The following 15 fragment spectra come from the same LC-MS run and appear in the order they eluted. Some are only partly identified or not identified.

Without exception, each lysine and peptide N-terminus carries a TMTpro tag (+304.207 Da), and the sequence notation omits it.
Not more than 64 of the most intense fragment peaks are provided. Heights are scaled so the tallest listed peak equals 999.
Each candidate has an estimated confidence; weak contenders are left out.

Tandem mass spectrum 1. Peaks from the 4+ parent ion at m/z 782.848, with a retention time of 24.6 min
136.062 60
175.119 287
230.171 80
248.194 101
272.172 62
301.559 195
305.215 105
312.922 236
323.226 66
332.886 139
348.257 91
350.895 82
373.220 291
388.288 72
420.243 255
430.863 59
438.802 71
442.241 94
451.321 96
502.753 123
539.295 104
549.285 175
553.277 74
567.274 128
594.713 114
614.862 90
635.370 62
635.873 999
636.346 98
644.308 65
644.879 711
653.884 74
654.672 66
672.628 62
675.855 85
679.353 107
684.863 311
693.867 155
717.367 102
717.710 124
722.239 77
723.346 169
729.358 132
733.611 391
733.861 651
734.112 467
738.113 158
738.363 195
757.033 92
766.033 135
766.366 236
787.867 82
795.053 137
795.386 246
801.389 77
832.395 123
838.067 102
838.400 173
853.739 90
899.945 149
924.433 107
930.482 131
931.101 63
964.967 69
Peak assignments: 175.119 = y1, 373.220 = y3, 420.243 = b1, 549.285 = b2, 502.753 = b6++, 567.274 = b7++, 723.346 = b10++, 787.867 = b11++, 644.308 = b14+++, 442.241 = y4-H3PO4, 539.295 = y5-H3PO4, 636.346 = y6-H3PO4, 305.215 = tag ion
Proposed sequence: DEPSRDEPSQEAERAPS[+79.9663]QPPS[+79.9663]PTR picked at isotope +1
Confidence: probable
Could also be: none close
PTMs: phosphorylation on S17 and phosphorylation on S21
Protein match: Gem-associated protein 5 (Gemin5, E9PUU4)
Species: Mus musculus
Observed mass: 3127.363 Da (M+1 peak)

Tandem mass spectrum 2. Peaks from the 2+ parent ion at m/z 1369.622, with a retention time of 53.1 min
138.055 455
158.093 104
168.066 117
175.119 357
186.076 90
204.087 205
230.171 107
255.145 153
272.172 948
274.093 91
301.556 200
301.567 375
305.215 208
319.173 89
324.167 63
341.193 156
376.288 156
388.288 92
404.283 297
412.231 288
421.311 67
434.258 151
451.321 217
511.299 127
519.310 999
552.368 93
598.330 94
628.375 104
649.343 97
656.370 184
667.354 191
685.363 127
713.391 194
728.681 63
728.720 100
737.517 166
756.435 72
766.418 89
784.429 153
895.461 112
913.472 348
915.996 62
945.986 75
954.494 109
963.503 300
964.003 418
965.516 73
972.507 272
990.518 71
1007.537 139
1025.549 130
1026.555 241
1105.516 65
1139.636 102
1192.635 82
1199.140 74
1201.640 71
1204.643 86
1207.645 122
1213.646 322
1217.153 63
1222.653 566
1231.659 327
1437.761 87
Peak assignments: 175.119 = y1, 272.172 = y2, 404.283 = b1, 519.310 = b2, 656.370 = b3, 713.391 = b4, 784.429 = b5, 913.472 = b6, 1026.555 = b7, 1139.636 = b8, 158.093 = y1-NH3, 255.145 = y2-NH3, 341.193 = y3-H3PO4, 412.231 = y4-H3PO4, 511.299 = y5-H3PO4, 598.330 = y6-H3PO4, 685.363 = y7-H3PO4, 1105.516 = y10-H3PO4, 766.418 = b5-H2O, 895.461 = b6-H2O, 1437.761 = b11-H3PO4, 376.288 = a1, 628.375 = a3, 756.435 = a5, 305.215 = tag ion
Proposed sequence: VDHGAEIITQS[+79.9663]PS[+79.9663]RSSVAS[+79.9663]PR
Confidence: uncertain
Could also be: VDHGAEIIT[+79.9663]QS[+79.9663]PSRSSVAS[+79.9663]PR - outside chance; VDHGAEIITQS[+79.9663]PSRS[+79.9663]SVAS[+79.9663]PR - outside chance; VDHGAEIIT[+79.9663]QSPS[+79.9663]RSSVAS[+79.9663]PR - outside chance
Protein match: Microtubule-associated protein 2 (Map2, P20357)
Species: Mus musculus
Observed mass: 2737.229 Da

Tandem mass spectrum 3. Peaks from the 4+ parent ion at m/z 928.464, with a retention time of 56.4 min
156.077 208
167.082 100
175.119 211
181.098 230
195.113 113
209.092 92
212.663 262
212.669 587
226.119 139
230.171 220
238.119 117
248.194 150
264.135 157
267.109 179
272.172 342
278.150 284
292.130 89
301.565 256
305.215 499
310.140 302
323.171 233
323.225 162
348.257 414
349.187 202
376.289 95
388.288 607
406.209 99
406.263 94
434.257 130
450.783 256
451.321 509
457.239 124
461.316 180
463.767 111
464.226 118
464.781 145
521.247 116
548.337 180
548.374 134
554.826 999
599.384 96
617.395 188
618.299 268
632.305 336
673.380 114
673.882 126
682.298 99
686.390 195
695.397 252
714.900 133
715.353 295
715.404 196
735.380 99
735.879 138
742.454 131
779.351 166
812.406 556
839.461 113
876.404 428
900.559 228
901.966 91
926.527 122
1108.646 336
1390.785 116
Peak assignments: 156.077 = y1, 682.298 = y6, 779.351 = y7, 876.404 = y8, 461.316 = b1, 464.781 = b6++, 267.109 = y2-NH3, 464.226 = y4-CH4SO, 521.247 = y5-CH4SO, 618.299 = y6-CH4SO, 715.353 = y7-CH4SO, 812.406 = y8-CH4SO, 742.454 = b4-H2O, 1108.646 = b8-H3PO4, 554.826 = b8-H3PO4++, 310.140 = PPD internal, 323.171 = PPQ internal, 349.187 = PPPG internal, 599.384 = PSK-H2O internal, 617.395 = PSK internal, 632.305 = PPQPPD internal, 926.527 = PPDPSK internal, 305.215 = tag ion
Proposed sequence: RPTTPAPT[+79.9663]PTT[+79.9663]PPQPPDPSKPPPGPM[+15.9949]QH picked at isotope +2
Confidence: uncertain
Could also be: RPTTPAPT[+79.9663]PTTPPQPPDPS[+79.9663]KPPPGPM[+15.9949]QH picked at isotope +2 - outside chance; RPTTPAPT[+79.9663]PT[+79.9663]TPPQPPDPSKPPPGPM[+15.9949]QH picked at isotope +2 - outside chance
Protein match: E3 ubiquitin-protein ligase PPP1R11 (Ppp1r11, A5A4Y9)
Species: Mus musculus
Observed mass: 3709.827 Da (M+2 peak)

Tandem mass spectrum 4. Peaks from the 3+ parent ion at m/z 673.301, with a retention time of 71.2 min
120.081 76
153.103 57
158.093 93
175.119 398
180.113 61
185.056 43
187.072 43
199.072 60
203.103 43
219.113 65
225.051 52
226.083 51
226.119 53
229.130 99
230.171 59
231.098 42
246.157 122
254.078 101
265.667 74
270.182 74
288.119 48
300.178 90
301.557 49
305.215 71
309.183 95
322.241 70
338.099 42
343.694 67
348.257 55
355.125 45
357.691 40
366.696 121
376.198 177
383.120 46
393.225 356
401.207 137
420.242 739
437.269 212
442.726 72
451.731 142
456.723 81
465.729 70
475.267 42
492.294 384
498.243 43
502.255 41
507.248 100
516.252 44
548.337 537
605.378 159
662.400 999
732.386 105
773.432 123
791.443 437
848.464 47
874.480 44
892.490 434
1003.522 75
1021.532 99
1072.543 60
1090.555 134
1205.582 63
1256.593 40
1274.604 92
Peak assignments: 175.119 = y1, 300.178 = y5++, 357.691 = y6++, 401.207 = y7++, 158.093 = y1-NH3, 305.215 = tag ion
Proposed sequence: MY[+79.9663]S[+79.9663]VDGVSDDVPIR picked at isotope +1
Confidence: outside chance
Could also be: MY[+79.9663]SVDGVS[+79.9663]DDVPIR picked at isotope +1 - outside chance
Observed mass: 2016.881 Da (M+1 peak)

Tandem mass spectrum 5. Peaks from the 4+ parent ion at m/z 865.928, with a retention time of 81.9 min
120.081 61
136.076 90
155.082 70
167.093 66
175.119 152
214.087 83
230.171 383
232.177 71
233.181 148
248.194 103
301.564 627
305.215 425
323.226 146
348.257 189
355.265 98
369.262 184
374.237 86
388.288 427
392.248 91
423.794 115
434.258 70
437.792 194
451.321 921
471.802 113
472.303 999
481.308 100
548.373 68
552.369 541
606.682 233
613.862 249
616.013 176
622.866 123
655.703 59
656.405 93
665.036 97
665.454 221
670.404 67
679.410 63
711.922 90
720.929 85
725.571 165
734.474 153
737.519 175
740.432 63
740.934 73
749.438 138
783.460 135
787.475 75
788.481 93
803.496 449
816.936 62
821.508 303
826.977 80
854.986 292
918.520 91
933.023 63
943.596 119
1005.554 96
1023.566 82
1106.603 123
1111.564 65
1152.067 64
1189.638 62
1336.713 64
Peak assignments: 451.321 = y1, 552.369 = y2, 665.454 = y3, 737.519 = b1, 369.262 = b1++, 437.792 = b2++, 734.474 = y4-H3PO4, 821.508 = y5-H3PO4, 943.596 = b3-H3PO4, 1023.566 = b3-H2O, 472.303 = b3-H3PO4++, 613.862 = b6-H3PO4++, 670.404 = b7-H3PO4++, 720.929 = b8-H3PO4++, 749.438 = b9-H3PO4++, 854.986 = b12-H3PO4++, 155.082 = PG internal, 120.081 = F immonium, 305.215 = tag ion
Proposed sequence: KHS[+79.9663]PGEITGPGGHFM[+15.9949]TSDSS[+79.9663]LTK picked at isotope +1
Confidence: probable
Could also be: KHS[+79.9663]PGEITGPGGHFM[+15.9949]TSDS[+79.9663]SLTK picked at isotope +1 - outside chance
PTMs: phosphorylation on S3, oxidation on M15 and phosphorylation on S20
Protein match: Microtubule-associated protein 1A (Map1a, Q9QYR6)
Species: Mus musculus
Observed mass: 3459.683 Da (M+1 peak)

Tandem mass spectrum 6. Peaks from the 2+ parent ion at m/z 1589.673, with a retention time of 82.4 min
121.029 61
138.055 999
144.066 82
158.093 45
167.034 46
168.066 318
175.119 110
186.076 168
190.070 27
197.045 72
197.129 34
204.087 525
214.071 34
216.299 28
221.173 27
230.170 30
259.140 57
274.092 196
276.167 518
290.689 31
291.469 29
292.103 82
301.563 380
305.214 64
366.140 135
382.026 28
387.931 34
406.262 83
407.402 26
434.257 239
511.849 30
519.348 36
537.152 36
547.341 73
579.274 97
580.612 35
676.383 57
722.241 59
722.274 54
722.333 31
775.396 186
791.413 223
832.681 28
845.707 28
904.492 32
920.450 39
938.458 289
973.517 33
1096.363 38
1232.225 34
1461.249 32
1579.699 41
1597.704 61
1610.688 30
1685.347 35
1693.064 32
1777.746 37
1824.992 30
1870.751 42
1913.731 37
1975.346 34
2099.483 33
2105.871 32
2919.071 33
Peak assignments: 175.119 = y1, 276.167 = y2, 579.274 = y5, 775.396 = y7, 938.458 = y8, 434.257 = b1, 547.341 = b2, 676.383 = b3, 791.413 = b4, 904.492 = b5, 158.093 = y1-NH3, 259.140 = y2-NH3, 920.450 = y8-H2O, 973.517 = b6-H3PO4, 406.262 = a1, 519.348 = a2, 305.214 = tag ion
Proposed sequence: EIEDLS[+79.9663]QSQS[+79.9663]PESETDYPVSTDTR picked at isotope +1
Confidence: outside chance
Could also be: EIEDLSQS[+79.9663]QS[+79.9663]PESETDYPVSTDTR picked at isotope +1 - outside chance; EIEDLS[+79.9663]QSQSPESET[+79.9663]DYPVSTDTR picked at isotope +1 - outside chance; EIEDLS[+79.9663]QS[+79.9663]QSPESETDYPVSTDTR picked at isotope +1 - outside chance
Observed mass: 3177.331 Da (M+1 peak)

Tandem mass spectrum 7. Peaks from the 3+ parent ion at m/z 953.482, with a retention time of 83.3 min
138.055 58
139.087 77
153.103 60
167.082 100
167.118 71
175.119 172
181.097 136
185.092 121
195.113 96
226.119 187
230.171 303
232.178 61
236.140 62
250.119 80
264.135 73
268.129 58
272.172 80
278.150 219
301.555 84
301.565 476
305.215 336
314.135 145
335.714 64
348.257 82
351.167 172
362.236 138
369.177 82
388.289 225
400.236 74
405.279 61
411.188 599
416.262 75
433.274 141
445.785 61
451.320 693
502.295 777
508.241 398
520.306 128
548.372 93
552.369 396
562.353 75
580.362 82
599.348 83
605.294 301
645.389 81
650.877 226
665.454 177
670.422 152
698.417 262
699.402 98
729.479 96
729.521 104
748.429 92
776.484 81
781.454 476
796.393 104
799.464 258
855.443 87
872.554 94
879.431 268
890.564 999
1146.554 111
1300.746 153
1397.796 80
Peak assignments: 451.320 = y1, 552.369 = y2, 665.454 = y3, 890.564 = y5, 445.785 = y5++, 1300.746 = y9, 650.877 = y9++, 1397.796 = y10, 699.402 = y10++, 362.236 = b1, 433.274 = b2, 796.393 = b5, 776.484 = y4-NH3, 872.554 = y5-H2O, 502.295 = b3-H3PO4, 599.348 = b4-H3PO4, 698.417 = b5-H3PO4, 799.464 = b6-H3PO4, 879.431 = b6-H2O, 405.279 = a2, 167.082 = PS-H2O internal, 167.118 = PP-CO internal, 185.092 = PS internal, 195.113 = PP internal, 226.119 = PQ internal, 314.135 = PTD internal, 411.188 = PPTD internal, 508.241 = PPPTD internal, 605.294 = PPPPTD internal, 305.215 = tag ion
Proposed sequence: GAS[+79.9663]PVTPSTT[+79.9663]PPPPTDPQLTK picked at isotope +1
Confidence: favoured
Could also be: GAS[+79.9663]PVTPS[+79.9663]TTPPPPTDPQLTK picked at isotope +1 - outside chance; GAS[+79.9663]PVTPST[+79.9663]TPPPPTDPQLTK picked at isotope +1 - outside chance
Protein match: Centrosomal protein of 170 kDa protein B (Cep170b, Q80U49)
Species: Mus musculus
Observed mass: 2857.424 Da (M+1 peak)

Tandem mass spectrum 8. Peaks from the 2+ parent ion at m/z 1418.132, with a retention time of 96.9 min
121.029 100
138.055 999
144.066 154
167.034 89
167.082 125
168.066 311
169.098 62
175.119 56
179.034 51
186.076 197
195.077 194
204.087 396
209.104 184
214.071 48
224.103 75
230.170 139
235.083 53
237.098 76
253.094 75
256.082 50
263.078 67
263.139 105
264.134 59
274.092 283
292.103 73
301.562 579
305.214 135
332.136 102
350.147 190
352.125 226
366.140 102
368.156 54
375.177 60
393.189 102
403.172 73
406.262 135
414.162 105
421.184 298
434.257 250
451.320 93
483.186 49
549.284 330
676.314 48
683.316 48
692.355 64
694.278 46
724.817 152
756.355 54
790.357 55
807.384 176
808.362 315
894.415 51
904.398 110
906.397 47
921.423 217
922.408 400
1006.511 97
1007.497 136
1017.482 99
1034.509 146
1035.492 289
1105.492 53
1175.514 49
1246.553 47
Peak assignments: 263.139 = y2, 683.316 = y6, 434.257 = b1, 549.284 = b2, 808.362 = b5, 922.408 = b6, 1035.492 = b7, 1007.497 = y9-H3PO4, 676.314 = b4-NH3, 790.357 = b5-H2O, 904.398 = b6-H2O, 1017.482 = b7-H2O, 406.262 = a1, 894.415 = a6, 350.147 = PDH internal, 414.162 = PGSGD internal, 421.184 = PDHA internal, 305.214 = tag ion
Proposed sequence: EN[+0.9840]GSDNLPPSPGSGDQT[+79.9663]LPDHAPF picked at isotope +1
Confidence: probable
Could also be: none close
PTMs: deamidation on N2 and phosphorylation on T17
Protein match: Tumor protein D54 (Tpd52l2, Q9CYZ2)
Species: Mus musculus
Observed mass: 2834.249 Da (M+1 peak)

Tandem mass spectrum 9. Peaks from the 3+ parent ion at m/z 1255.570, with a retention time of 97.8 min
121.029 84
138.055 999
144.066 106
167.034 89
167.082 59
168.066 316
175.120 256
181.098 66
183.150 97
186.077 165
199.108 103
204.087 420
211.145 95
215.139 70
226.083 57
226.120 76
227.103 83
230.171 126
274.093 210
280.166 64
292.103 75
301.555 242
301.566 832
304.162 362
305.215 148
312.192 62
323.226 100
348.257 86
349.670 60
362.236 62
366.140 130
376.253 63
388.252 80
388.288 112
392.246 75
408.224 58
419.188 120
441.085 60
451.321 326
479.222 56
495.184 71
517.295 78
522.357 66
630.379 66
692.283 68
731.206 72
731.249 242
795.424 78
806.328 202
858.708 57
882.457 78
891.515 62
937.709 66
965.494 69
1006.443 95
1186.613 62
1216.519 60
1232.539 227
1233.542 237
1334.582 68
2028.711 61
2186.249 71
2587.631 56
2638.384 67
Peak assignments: 175.120 = y1, 304.162 = y2, 419.188 = y3, 692.283 = y6, 806.328 = y7, 1006.443 = y9, 1232.539 = y11, 795.424 = b4, 882.457 = b5, 517.295 = b2-CH4SO, 630.379 = b3-CH4SO, 965.494 = b6-H3PO4, 305.215 = tag ion, 1233.542 = y11 13C
Proposed sequence: M[+15.9949]ELTST[+79.9663]PSQESAGGDLQSPLTPESINGTDDER picked at isotope +2
Confidence: uncertain
Could also be: M[+15.9949]ELTSTPSQESAGGDLQSPLT[+79.9663]PESINGTDDER picked at isotope +2 - outside chance; M[+15.9949]ELTSTPSQESAGGDLQS[+79.9663]PLTPESINGTDDER picked at isotope +2 - outside chance; M[+15.9949]ELTSTPS[+79.9663]QESAGGDLQSPLTPESINGTDDER picked at isotope +2 - outside chance
Observed mass: 3763.688 Da (M+2 peak)

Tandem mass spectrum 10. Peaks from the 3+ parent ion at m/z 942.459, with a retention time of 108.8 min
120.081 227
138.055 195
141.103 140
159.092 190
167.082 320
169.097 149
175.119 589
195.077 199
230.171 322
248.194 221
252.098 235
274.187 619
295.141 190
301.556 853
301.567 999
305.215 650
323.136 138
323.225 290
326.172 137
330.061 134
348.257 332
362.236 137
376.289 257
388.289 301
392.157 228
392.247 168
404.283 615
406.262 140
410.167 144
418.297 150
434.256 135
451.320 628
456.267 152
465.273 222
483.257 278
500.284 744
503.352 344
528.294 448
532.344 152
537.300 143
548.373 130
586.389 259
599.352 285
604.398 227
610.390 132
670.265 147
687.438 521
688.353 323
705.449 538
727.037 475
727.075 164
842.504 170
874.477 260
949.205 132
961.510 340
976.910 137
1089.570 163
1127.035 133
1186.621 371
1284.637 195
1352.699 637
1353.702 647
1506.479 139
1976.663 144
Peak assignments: 175.119 = y1, 274.187 = y2, 500.284 = y4, 599.352 = y5, 874.477 = y7, 961.510 = y8, 1089.570 = y10, 1186.621 = y11, 404.283 = b1, 503.352 = b2, 604.398 = b3, 705.449 = b4, 842.504 = b5, 465.273 = b6++, 537.300 = b8++, 483.257 = y4-NH3, 1352.699 = y13-H3PO4, 586.389 = b3-H2O, 687.438 = b4-H2O, 456.267 = b6-H2O++, 528.294 = b8-H2O++, 376.289 = a1, 326.172 = VPE internal, 120.081 = F immonium, 159.092 = W immonium, 305.215 = tag ion, 1353.702 = y13-H3PO4 13C
Proposed sequence: VVTTHSSGWDPS[+79.9663]PGASFQVPEVR picked at isotope +1
Confidence: probable
Could also be: VVTTHS[+79.9663]SGWDPSPGASFQVPEVR picked at isotope +1 - outside chance
PTMs: phosphorylation on S12
Protein match: MAP6 domain-containing protein 1 (Map6d1, Q14BB9)
Species: Mus musculus
Observed mass: 2824.355 Da (M+1 peak)

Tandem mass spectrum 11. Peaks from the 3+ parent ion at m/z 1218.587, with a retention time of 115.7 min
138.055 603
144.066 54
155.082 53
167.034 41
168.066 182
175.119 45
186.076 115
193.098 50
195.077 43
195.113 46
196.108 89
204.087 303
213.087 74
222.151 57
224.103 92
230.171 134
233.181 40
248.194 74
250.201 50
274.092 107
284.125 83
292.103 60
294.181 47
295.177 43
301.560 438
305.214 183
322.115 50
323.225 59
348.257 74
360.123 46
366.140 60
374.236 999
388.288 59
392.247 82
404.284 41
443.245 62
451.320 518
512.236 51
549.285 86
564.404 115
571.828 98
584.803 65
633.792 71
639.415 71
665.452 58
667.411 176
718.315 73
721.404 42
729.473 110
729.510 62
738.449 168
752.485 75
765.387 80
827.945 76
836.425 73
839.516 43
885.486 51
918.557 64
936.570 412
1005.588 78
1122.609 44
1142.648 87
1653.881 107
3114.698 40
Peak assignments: 451.320 = y1, 564.404 = y2, 665.452 = y3, 752.485 = y4, 839.516 = y5, 936.570 = y6, 765.387 = b4, 836.425 = b5, 918.557 = y6-H2O, 1005.588 = y7-H3PO4, 1142.648 = y8-H3PO4, 571.828 = y8-H3PO4++, 721.404 = y11-H3PO4++, 1653.881 = y13-H3PO4, 667.411 = b4-H3PO4, 738.449 = b5-H3PO4, 885.486 = b6-H3PO4, 284.125 = PDA internal, 294.181 = PPV internal, 512.236 = PDALD internal, 305.214 = tag ion
Proposed sequence: S[+79.9663]PPVAM[+15.9949]ETASTGMAAVPDALDHS[+79.9663]PSSTLK picked at isotope +1
Confidence: probable
Could also be: none close
PTMs: phosphorylation on S1, oxidation on M6 and phosphorylation on S23
Protein match: Reticulon-1 (Rtn1, Q8K0T0)
Species: Mus musculus
Observed mass: 3652.739 Da (M+1 peak)

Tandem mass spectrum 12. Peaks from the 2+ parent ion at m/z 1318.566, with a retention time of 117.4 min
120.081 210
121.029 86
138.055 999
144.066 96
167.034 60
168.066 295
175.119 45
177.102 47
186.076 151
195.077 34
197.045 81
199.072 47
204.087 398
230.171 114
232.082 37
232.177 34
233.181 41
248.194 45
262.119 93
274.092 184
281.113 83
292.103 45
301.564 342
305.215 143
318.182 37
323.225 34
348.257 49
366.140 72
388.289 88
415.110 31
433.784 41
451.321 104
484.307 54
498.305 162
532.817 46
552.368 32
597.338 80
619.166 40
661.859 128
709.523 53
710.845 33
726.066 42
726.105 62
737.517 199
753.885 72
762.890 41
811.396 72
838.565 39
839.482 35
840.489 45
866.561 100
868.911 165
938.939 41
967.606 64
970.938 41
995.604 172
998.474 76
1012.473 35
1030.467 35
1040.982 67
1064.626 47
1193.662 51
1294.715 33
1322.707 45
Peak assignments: nothing assigned
Proposed sequence: unassigned
Observed mass: 2635.117 Da

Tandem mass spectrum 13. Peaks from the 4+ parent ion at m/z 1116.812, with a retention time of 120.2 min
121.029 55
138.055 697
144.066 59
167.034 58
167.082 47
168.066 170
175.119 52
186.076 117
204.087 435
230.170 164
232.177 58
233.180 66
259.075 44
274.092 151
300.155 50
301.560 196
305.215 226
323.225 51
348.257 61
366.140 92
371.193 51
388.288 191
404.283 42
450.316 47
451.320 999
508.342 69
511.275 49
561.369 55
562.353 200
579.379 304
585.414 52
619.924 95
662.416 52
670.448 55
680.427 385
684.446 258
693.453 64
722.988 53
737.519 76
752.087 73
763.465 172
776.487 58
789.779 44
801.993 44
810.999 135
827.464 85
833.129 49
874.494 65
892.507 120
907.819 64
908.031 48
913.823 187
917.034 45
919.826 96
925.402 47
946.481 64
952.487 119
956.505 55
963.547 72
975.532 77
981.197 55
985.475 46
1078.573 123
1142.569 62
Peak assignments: 451.320 = y1, 579.379 = y2, 680.427 = y3, 827.464 = y4, 956.505 = y5, 1142.569 = y7, 737.519 = b1, 585.414 = b2++, 561.369 = y2-H2O, 562.353 = y2-NH3, 662.416 = y3-H2O, 763.465 = y4-CH4SO, 892.507 = y5-CH4SO, 963.547 = y6-CH4SO, 1078.573 = y7-CH4SO, 619.924 = b3-H3PO4++, 684.446 = b4-H3PO4++, 776.487 = b6-H3PO4++, 300.155 = DLA internal, 371.193 = IEQ internal, 305.215 = tag ion
Proposed sequence: KKS[+79.9663]EPSS[+79.9663]PDHGSSAIEQDLAALDAEM[+15.9949]TQK picked at isotope +1
Confidence: uncertain
Could also be: KKS[+79.9663]EPSSPDHGS[+79.9663]SAIEQDLAALDAEM[+15.9949]TQK picked at isotope +1 - outside chance; KKS[+79.9663]EPSSPDHGSS[+79.9663]AIEQDLAALDAEM[+15.9949]TQK picked at isotope +1 - outside chance; KKSEPS[+79.9663]S[+79.9663]PDHGSSAIEQDLAALDAEM[+15.9949]TQK picked at isotope +1 - outside chance
Observed mass: 4463.219 Da (M+1 peak)

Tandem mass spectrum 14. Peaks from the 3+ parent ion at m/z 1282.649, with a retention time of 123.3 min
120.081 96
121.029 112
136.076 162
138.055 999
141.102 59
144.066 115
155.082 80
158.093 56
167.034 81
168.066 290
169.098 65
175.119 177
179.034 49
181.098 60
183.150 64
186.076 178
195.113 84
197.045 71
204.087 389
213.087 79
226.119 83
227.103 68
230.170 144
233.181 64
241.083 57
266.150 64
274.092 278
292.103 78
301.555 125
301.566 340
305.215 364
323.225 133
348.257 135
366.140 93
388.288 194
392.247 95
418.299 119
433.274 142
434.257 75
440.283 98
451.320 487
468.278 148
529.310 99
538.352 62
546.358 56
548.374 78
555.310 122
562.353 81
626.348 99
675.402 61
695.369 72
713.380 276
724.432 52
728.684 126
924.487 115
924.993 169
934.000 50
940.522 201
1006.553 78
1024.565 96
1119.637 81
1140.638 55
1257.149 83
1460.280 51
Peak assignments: 175.119 = y1, 529.310 = y5, 940.522 = y10, 1140.638 = y12, 468.278 = b1, 555.310 = b2, 626.348 = b3, 713.380 = b4, 1024.565 = b7, 158.093 = y1-NH3, 924.487 = y18-H3PO4++, 695.369 = b4-H2O, 1006.553 = b7-H2O, 1119.637 = b8-H2O, 440.283 = a1, 226.119 = PAG internal, 266.150 = PPA internal, 136.076 = Y immonium, 305.215 = tag ion, 924.993 = y18-H3PO4++ 13C
Proposed sequence: YSASPLTLPPAGSVSS[+79.9663]PRQS[+79.9663]QESLPGAVSPLSGR picked at isotope +1
Confidence: uncertain
Could also be: YSASPLTLPPAGS[+79.9663]VSSPRQS[+79.9663]QESLPGAVSPLSGR picked at isotope +1 - outside chance; YSASPLTLPPAGSVS[+79.9663]SPRQS[+79.9663]QESLPGAVSPLSGR picked at isotope +1 - outside chance; YSASPLTLPPAGS[+79.9663]VSS[+79.9663]PRQSQESLPGAVSPLSGR picked at isotope +1 - outside chance
Observed mass: 3844.925 Da (M+1 peak)

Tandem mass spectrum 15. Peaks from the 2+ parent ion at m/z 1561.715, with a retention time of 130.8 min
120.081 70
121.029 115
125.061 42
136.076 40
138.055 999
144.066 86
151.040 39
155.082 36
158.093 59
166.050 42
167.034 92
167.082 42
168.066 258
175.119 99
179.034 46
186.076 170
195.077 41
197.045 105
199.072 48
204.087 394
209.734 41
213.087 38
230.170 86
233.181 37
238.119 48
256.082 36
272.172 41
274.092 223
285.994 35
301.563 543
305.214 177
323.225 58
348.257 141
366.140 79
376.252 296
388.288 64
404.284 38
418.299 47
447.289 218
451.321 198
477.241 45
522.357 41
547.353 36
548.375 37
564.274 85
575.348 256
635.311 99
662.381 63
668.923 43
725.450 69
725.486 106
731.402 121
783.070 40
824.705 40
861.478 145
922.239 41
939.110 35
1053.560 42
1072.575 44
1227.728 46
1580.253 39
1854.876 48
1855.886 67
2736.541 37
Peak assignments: 175.119 = y1, 477.241 = y4, 564.274 = y5, 635.311 = y6, 861.478 = y8, 1854.876 = y16, 376.252 = b1, 447.289 = b2, 575.348 = b3, 662.381 = b4, 158.093 = y1-NH3, 731.402 = b5-H3PO4, 348.257 = a1, 547.353 = a3, 120.081 = F immonium, 305.214 = tag ion, 1855.886 = y16 13C
Proposed sequence: AAQSS[+79.9663]VTAS[+79.9663]PQTEEFFDLIASSQSR picked at isotope +1
Confidence: uncertain
Could also be: AAQSS[+79.9663]VT[+79.9663]ASPQTEEFFDLIASSQSR picked at isotope +1 - outside chance; AAQSSVT[+79.9663]AS[+79.9663]PQTEEFFDLIASSQSR picked at isotope +1 - outside chance
Protein match: G-protein-signaling modulator 1 (Gpsm1, Q6IR34)
Species: Mus musculus
Observed mass: 3121.415 Da (M+1 peak)

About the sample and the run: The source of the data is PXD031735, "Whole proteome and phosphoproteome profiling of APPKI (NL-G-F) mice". The sample comes from Mus musculus. Experimental condition: material: brain. Digest: trypsin. Instrument: Q Exactive HF; fragmentation: HCD.